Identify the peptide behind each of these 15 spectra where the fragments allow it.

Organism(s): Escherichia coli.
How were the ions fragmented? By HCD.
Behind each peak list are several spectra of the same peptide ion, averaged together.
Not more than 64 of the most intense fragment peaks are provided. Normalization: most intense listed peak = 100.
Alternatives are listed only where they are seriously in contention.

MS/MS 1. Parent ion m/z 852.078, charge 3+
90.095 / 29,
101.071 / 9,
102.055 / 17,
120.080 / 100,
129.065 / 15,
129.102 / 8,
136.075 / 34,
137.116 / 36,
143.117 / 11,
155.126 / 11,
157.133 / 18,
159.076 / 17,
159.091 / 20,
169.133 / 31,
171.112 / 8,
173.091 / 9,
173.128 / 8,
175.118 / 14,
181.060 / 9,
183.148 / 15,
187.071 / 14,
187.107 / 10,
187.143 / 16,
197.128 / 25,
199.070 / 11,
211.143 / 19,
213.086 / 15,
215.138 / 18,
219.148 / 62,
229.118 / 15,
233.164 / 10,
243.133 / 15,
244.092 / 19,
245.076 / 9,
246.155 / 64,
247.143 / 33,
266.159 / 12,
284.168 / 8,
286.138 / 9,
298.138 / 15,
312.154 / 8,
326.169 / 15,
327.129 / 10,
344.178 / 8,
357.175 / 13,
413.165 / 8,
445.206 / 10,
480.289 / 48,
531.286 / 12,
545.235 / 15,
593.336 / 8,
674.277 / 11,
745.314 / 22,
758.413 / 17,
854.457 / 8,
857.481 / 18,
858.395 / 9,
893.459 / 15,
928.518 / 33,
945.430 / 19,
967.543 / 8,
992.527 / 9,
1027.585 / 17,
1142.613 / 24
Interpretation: ALAAYDIAALMDYGGLSLAEAC[+57.0215]ER[+10.0083] (0.60)
Ion assignments:
  136.075 imm. Y
  745.314 y6
  945.430 y8
  157.133 a2
  102.055 imm. E
  545.235 y4
  674.277 y5
  858.395 y7

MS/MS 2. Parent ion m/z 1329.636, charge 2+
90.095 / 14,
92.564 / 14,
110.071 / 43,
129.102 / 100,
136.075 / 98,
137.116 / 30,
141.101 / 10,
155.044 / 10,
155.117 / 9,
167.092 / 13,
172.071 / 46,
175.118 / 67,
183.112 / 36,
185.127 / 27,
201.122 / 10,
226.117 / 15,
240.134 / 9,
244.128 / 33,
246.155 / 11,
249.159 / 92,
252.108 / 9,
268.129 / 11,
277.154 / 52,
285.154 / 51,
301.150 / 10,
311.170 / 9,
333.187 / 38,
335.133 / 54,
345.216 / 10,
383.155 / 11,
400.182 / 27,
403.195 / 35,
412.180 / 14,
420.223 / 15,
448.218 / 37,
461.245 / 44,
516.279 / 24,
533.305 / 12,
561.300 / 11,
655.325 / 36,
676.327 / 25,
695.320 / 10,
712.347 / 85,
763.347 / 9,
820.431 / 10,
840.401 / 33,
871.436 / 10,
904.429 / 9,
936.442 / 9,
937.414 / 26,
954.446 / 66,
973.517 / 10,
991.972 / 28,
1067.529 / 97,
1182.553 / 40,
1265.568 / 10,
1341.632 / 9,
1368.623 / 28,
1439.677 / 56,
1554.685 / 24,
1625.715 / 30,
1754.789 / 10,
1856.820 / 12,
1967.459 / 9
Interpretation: LYGNLDKTQADAWDINQGH[+57.0215]QSAR (0.99)
Ion assignments:
  136.075 imm. Y
  1067.529 y9
  249.159 a2
  712.347 y6
  175.118 y1
  954.446 y8
  1439.677 y12
  335.133 int. YGN
  277.154 b2
  285.154 int. GNL
  172.071 int. GN
  461.245 y4
  110.071 imm. H
  1182.553 y10
  333.187 y3
  448.218 b4
  655.325 y5
  840.401 y7
  244.128 int. DK
  991.972 y17++
  400.182 int. GNLD
  937.414 y8-NH3
  676.327 b6
  1554.685 y13
  420.223 a4
  533.305 a5
  561.300 b5
  246.155 y2
  301.150 int. TQA
  695.320 y6-NH3
  936.442 y8-H2O
  252.108 int. GH[+57.0215]

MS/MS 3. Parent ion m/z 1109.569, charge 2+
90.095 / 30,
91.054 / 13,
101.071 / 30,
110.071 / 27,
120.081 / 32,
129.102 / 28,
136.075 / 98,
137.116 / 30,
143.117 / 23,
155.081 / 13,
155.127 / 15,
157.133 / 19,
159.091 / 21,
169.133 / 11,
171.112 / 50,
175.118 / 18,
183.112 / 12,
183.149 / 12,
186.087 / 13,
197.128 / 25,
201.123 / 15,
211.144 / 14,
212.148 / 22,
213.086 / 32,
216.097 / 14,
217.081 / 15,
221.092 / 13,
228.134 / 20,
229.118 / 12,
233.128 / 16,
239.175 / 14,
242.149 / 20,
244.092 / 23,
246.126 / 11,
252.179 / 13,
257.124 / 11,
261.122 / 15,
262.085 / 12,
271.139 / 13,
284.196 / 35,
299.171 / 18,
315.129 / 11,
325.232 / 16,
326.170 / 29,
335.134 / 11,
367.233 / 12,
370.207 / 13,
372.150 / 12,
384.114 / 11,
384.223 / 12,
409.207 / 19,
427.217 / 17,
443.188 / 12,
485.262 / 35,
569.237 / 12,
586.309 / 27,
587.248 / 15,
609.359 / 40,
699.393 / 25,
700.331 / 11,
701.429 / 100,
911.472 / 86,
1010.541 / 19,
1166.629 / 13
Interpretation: VALAGAQDYYGVVPDLTC[+57.0215]LGK[+8.0142] (0.99)
Ion assignments:
  136.075 imm. Y
  911.472 y8
  171.112 b2
  284.196 b3
  485.262 y4
  101.071 imm. Q
  137.116 y1-H2O
  326.170 int. PDL
  586.309 y5
  699.393 y6
  143.117 a2
  212.148 y2
  242.149 int. LAG
  1010.541 y9
  427.217 int. PDLT
  325.232 y3
  587.248 int. PDLTC[+57.0215]
  155.127 y1
  1166.629 y11
  372.150 int. GAQD
  257.124 int. GAQ
  315.129 int. AQD
  700.331 int. PDLTC[+57.0215]L

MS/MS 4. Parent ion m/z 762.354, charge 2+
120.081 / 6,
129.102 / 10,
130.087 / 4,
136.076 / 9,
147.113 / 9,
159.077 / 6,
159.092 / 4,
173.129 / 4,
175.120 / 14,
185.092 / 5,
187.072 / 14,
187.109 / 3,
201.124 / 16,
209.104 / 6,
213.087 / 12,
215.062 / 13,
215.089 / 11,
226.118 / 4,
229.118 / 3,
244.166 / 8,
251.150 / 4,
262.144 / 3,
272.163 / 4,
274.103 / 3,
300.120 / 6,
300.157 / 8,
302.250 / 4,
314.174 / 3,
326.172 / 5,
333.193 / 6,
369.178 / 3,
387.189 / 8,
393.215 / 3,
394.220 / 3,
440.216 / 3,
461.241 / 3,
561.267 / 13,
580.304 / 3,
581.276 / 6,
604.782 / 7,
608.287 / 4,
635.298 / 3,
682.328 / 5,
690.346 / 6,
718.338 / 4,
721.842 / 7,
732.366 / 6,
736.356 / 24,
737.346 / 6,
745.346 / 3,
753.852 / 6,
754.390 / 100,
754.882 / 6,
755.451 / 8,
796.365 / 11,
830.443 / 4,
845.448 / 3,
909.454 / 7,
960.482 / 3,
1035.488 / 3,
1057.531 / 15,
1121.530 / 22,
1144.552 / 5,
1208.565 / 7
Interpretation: GEISP[+15.9949]DINTSMTSR (0.99)
Ion assignments:
  187.072 b2
  175.120 y1
  796.365 y7
  300.157 b3
  387.189 b4
  909.454 y8
  159.077 a2
  753.852 prec-NH3++
  581.276 y5
  682.328 y6
  272.163 a3
  369.178 b4-H2O

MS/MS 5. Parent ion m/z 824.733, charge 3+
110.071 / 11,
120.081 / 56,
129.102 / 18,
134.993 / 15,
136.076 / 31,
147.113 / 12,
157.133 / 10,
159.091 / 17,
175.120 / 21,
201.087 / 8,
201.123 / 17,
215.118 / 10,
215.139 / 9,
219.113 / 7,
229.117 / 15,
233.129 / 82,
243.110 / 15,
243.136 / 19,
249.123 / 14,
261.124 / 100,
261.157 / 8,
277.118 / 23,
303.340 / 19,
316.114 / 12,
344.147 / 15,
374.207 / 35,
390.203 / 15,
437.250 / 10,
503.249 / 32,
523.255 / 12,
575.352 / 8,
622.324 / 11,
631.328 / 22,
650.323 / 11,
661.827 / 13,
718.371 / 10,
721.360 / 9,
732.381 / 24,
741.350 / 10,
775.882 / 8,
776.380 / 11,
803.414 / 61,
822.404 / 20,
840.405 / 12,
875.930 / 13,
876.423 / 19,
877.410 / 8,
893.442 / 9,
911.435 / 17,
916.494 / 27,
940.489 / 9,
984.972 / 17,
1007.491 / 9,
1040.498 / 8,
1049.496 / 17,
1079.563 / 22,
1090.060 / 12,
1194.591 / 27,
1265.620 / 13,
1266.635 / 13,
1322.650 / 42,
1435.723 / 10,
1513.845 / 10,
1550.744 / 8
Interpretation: [+43.0058]-AFLEFAAEDLGADYIATGHYVR (0.99)
Ion assignments:
  803.414 y7
  120.081 imm. F
  1322.650 y12
  136.076 imm. Y
  916.494 y8
  1194.591 y10
  732.381 y6
  277.118 int. EF
  1079.563 y9
  631.328 y5
  175.120 y1
  876.423 y16++ isotope
  243.136 int. LE
  201.123 int. DL-CO
  1049.496 y19++
  911.435 y17++
  984.972 y18++
  229.117 int. DL
  390.203 int. FLE
  249.123 int. EF-CO
  1266.635 y11 isotope
  875.930 y16++
  1265.620 y11
  661.827 y12++
  316.114 int. AED
  840.405 y15++
  110.071 imm. H
  776.380 y14++ isotope
  437.250 y3
  1435.723 y13
  718.371 y13++
  215.139 int. LE-CO
  261.157 int. FL
  1040.498 y19-H2O++
  775.882 y14++
  1550.744 y14
  201.087 int. AE
  219.113 int. FA

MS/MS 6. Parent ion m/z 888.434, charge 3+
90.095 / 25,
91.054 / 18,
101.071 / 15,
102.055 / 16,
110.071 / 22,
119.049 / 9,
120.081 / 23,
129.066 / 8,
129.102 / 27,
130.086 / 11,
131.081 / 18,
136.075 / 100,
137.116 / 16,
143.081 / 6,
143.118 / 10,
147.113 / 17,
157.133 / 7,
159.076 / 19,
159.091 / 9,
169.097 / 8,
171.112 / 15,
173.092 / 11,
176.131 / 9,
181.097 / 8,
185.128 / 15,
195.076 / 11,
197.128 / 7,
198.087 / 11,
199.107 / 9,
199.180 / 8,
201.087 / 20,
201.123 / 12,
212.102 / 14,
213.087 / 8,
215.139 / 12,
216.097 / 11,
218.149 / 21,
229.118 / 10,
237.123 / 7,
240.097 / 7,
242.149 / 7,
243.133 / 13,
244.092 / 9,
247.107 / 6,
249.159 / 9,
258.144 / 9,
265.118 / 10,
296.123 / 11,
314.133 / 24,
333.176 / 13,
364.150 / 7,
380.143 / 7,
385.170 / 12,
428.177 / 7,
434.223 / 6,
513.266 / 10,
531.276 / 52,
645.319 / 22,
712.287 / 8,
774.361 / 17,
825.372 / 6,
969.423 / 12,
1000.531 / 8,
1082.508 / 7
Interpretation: SAVEQQM[+57.0215]NELLAEYLLENPTDAK (0.55) / SAVEQQMNELLAE[+57.0215]YLLENPTDAK (0.10) / SAVEQQMNE[+57.0215]LLAEYLLENPTDAK (0.10) / SAVE[+57.0215]QQMNELLAEYLLENPTDAK (0.10)
Ion assignments, taking the likeliest candidate:
  136.075 imm. Y
  531.276 y5
  129.102 y1-H2O
  314.133 int. PTD
  645.319 y6
  218.149 y2
  159.076 b2
  131.081 a2
  774.361 y7
  147.113 y1
  102.055 imm. E
  101.071 imm. Q
  333.176 y3
  201.123 y2-NH3
  385.170 int. PTDA
  296.123 int. PTD-H2O
  130.086 y1-NH3
  513.266 y5-H2O
  258.144 b3
  1000.531 y9
  364.150 int. AEY
  428.177 int. NPTD
  434.223 y4

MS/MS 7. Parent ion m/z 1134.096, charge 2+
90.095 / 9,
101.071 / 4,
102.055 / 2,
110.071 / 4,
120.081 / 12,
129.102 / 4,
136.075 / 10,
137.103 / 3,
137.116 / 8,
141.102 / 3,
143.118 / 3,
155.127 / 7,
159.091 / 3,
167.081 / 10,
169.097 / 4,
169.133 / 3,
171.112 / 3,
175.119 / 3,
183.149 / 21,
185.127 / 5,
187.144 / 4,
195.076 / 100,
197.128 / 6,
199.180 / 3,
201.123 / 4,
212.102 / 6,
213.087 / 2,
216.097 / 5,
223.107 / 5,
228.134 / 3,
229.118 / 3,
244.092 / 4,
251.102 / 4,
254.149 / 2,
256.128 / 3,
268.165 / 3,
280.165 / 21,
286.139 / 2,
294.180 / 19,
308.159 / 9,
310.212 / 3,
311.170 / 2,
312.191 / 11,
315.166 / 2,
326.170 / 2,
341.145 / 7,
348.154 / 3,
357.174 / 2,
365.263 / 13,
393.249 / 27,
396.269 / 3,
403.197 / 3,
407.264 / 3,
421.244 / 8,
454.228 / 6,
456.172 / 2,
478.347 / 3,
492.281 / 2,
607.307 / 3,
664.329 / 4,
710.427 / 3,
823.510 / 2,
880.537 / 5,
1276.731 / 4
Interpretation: SYPITIASGLF[+0.9840]NEPASFLPLK[+0.9840] (0.60)
Ion assignments:
  120.081 imm. F
  136.075 imm. Y
  223.107 a2
  251.102 b2
  348.154 b3
  102.055 imm. E

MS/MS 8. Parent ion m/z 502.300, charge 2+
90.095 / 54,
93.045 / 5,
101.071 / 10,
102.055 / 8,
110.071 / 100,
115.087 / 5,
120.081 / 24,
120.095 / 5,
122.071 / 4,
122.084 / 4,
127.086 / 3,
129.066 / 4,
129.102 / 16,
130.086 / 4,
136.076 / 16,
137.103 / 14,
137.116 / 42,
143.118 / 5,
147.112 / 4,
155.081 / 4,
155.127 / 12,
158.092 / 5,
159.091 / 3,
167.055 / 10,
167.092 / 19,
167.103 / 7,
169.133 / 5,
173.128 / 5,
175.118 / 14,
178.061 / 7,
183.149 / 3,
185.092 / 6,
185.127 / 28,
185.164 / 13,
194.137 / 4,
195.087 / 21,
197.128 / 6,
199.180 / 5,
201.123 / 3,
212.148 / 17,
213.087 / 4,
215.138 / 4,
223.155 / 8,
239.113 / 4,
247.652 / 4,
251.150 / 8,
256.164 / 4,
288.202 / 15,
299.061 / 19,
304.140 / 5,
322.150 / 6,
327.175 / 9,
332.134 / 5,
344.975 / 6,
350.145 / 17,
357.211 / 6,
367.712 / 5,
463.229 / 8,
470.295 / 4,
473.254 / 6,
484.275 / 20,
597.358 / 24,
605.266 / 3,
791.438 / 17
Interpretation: VLGHLGLER[+10.0083] (0.99)
Ion assignments:
  110.071 imm. H
  185.127 y1
  597.358 y5
  484.275 y4
  791.438 y7
  185.164 a2
  102.055 imm. E
  367.712 y6++

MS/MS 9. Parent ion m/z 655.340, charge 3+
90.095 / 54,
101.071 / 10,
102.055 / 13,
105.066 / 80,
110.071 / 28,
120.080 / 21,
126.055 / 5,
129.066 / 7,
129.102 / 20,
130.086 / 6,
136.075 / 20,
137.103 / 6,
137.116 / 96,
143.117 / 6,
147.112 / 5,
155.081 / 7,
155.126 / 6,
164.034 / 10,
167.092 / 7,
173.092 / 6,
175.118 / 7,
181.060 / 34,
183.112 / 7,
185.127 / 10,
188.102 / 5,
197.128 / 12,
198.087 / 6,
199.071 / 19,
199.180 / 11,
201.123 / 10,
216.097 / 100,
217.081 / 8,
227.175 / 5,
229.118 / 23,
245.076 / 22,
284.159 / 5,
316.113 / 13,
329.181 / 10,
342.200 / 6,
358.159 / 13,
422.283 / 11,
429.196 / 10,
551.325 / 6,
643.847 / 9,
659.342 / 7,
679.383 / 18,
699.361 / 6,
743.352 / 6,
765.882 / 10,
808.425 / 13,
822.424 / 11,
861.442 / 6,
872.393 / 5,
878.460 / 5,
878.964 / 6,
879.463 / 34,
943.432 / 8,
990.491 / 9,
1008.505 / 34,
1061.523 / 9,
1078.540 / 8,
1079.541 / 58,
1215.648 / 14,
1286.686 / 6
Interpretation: SQILDEAK[+8.0142]AEAEQER[+10.0083]TK (0.60)
Ion assignments:
  216.097 b2
  129.102 y1-H2O
  199.071 b2-NH3
  102.055 imm. E
  329.181 b3
  101.071 imm. Q
  198.087 b2-H2O
  130.086 y1-NH3
  188.102 a2
  147.112 y1

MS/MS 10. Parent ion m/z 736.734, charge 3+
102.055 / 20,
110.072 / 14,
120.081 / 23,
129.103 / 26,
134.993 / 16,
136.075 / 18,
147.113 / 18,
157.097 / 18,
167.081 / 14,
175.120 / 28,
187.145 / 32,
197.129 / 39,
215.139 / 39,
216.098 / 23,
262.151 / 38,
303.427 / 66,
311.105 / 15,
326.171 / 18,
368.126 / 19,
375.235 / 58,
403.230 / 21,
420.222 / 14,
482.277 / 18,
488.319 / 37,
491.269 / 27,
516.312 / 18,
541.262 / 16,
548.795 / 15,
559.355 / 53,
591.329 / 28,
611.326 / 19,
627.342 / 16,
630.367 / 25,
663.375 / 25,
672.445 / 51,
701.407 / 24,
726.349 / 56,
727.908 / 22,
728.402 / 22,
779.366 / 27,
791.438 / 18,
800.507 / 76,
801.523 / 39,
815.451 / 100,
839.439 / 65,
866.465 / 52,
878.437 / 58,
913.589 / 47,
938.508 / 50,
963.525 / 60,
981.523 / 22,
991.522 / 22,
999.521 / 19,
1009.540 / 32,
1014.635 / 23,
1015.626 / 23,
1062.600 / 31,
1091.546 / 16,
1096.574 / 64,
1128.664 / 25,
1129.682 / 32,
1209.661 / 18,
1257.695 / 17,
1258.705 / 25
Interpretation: RW[+3.9949]LAVANPSLSAVLDEHLGR (0.99)
Ion assignments:
  815.451 b7
  839.439 y7
  1096.574 y10
  726.349 y6
  866.465 y17-NH3++
  938.508 y8
  1009.540 y9
  591.329 b11-H2O++
  175.120 y1
  491.269 b9-H2O++
  630.367 b5
  701.407 b6
  991.522 y9-H2O
  981.523 b9-H2O
  102.055 imm. E
  611.326 y5
  999.521 b9
  482.277 y4
  1209.661 y11
  627.342 b12-NH3++
  548.795 y10++
  420.222 y7++
  110.072 imm. H

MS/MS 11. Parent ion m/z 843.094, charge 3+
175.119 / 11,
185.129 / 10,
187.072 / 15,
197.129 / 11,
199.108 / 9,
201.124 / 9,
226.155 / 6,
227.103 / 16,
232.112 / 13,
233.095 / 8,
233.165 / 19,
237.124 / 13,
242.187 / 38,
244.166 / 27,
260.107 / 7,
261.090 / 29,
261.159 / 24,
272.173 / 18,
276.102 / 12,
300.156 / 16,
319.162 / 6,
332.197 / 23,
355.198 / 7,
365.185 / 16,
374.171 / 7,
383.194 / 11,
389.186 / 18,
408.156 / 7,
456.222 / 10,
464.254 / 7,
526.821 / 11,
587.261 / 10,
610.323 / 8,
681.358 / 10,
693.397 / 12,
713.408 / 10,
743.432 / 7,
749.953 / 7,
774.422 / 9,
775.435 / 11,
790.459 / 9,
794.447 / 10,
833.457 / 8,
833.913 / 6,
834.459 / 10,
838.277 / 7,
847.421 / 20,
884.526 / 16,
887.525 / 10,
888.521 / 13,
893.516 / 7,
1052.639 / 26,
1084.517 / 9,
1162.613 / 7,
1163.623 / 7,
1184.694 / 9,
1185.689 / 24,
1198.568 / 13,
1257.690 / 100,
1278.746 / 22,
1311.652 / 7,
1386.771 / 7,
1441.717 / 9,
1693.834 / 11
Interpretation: LFAIM[+15.9949]Q[+0.9840]LPVADINAQNAIMHDGK (0.90)
Ion assignments:
  261.159 b2
  332.197 b3
  847.421 y16++
  233.165 a2
  1198.568 y11
  1693.834 y16
  587.261 y5
  456.222 y4
  1084.517 y10
  1311.652 y12
  319.162 y3

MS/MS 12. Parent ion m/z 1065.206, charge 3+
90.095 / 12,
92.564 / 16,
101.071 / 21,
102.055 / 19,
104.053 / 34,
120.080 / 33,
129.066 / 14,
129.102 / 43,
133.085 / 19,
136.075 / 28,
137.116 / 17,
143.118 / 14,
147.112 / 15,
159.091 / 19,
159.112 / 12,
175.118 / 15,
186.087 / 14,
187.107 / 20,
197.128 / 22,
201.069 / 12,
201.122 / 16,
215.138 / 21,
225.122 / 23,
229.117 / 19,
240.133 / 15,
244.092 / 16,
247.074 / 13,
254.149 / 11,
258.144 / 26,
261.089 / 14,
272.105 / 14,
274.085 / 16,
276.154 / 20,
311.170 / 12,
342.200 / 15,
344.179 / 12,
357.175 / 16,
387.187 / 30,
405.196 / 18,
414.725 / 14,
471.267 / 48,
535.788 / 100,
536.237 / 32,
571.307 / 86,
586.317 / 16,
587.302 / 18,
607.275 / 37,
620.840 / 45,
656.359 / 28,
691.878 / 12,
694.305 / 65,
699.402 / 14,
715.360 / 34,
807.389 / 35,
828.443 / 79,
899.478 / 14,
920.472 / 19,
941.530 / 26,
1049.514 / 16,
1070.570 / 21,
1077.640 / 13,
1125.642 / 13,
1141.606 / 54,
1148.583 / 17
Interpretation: SITK[+43.0058]DQIIEAVAAMSVMDVVELISAMEEK (0.85)
Ion assignments:
  694.305 y6
  129.102 y1-H2O
  607.275 y5
  807.389 y7
  104.053 imm. M
  536.237 y4
  387.187 y3-H2O
  258.144 y2-H2O
  101.071 imm. Q
  276.154 y2
  102.055 imm. E
  920.472 y8
  405.196 y3
  1148.583 y10
  357.175 int. DQI
  1049.514 y9
  201.122 b2
  147.112 y1
  342.200 int. VEL

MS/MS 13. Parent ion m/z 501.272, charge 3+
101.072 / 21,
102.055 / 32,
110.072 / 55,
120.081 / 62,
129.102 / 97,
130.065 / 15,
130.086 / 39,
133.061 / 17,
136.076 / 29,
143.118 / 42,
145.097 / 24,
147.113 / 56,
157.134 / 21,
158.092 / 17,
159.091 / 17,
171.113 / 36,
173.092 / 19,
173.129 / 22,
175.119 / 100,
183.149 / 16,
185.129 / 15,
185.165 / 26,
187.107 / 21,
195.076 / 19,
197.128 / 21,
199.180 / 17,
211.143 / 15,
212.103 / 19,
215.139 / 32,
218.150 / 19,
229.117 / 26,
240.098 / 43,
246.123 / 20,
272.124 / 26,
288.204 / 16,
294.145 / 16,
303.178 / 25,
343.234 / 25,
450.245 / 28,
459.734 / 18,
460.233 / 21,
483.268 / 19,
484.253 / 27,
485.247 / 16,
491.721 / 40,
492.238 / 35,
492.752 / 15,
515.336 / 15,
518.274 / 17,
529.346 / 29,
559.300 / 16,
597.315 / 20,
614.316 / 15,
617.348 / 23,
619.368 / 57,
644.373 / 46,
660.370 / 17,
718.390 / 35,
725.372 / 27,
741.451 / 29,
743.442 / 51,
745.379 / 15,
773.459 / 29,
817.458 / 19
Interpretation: GQGT[+42.0106]LSVVTVYHAK (0.90)
Ion assignments:
  129.102 y1-H2O
  147.113 y1
  110.072 imm. H
  130.086 y1-NH3
  718.390 y6
  136.076 imm. Y
  617.348 y5
  101.072 imm. Q
  218.150 y2
  817.458 y7
  158.092 a2
  518.274 y4

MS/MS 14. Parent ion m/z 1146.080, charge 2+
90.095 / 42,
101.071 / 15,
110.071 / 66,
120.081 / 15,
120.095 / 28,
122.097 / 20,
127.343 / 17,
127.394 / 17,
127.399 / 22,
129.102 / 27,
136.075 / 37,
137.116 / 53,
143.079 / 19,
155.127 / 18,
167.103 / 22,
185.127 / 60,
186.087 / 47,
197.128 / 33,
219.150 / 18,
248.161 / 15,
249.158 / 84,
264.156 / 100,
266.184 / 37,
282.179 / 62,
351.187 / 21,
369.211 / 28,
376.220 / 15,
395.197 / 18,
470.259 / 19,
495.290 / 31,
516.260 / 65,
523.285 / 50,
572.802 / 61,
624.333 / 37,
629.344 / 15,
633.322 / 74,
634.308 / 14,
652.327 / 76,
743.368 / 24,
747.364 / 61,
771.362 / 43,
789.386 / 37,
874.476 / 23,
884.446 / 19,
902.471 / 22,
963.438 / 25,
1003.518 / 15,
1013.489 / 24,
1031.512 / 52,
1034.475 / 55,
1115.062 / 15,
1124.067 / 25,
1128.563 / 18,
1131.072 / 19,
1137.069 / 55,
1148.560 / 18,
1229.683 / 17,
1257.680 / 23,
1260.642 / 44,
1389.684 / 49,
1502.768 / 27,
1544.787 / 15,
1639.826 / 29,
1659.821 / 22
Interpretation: VR[+10.0083]QEEHIELIASENYTSPR[+10.0083] (0.99)
Ion assignments:
  249.158 b2-NH3
  652.327 b5
  633.322 y5
  110.071 imm. H
  282.179 y2
  747.364 y6
  572.802 b9++
  185.127 y1
  1034.475 y9
  1137.069 prec-H2O++
  1031.512 b8
  523.285 b4
  1389.684 y12
  1260.642 y11
  136.075 imm. Y
  266.184 b2
  624.333 a5
  789.386 b6
  495.290 a4
  1639.826 y14
  369.211 y3
  1502.768 y13
  963.438 y8
  1013.489 y17++
  743.368 y13-NH3++
  1257.680 b10
  874.476 a7
  902.471 b7
  470.259 y4
  1229.683 a10
  1544.787 b13
  1003.518 a8
  101.071 imm. Q
  629.344 b10++

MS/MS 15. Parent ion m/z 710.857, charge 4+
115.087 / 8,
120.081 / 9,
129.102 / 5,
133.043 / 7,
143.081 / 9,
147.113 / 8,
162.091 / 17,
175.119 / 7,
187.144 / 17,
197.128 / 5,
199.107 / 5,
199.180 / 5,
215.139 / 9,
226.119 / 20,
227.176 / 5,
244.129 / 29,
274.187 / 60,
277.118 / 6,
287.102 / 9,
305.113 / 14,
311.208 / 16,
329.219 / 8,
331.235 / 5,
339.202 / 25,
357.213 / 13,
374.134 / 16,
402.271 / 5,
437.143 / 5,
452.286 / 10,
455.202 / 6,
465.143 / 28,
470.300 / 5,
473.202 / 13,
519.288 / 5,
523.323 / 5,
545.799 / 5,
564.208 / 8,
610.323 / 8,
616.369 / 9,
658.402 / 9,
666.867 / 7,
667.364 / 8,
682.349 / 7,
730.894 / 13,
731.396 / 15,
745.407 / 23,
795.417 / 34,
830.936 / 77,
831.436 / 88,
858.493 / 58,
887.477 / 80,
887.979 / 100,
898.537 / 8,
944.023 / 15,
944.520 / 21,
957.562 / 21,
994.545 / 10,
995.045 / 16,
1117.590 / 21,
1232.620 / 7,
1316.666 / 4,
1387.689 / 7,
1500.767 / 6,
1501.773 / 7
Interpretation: EFDQVAFLAFHRFDC[+57.0215]VLEDVAAIK (0.90)
Ion assignments:
  858.493 y8
  745.407 y7
  1117.590 y10
  957.562 y9
  374.134 b3-H2O
  616.369 y6
  120.081 imm. F
  147.113 y1
  133.043 imm. C(cam)
  1232.620 y11
  277.118 b2
  129.102 y1-H2O
  331.235 y3
  402.271 y4